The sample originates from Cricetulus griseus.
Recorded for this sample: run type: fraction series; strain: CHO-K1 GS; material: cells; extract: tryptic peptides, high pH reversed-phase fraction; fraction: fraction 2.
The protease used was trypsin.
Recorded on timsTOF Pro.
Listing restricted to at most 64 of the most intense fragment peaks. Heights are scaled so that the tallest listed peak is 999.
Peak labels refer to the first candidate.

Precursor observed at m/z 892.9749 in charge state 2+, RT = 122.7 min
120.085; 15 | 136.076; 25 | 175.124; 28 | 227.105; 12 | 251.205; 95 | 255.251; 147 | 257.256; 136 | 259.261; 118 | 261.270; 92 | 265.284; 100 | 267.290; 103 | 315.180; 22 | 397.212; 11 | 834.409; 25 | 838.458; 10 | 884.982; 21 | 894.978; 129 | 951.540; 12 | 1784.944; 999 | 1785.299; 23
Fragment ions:
- y(7), 834.409
- b(4), 838.458
- b(5) +I, 951.540
- p, 1784.944
- immonium Y, 136.076
Peptide matches:
- [TMTpro]-YQLEIPENFATR (possible)
Neutral mass: 1783.935 Da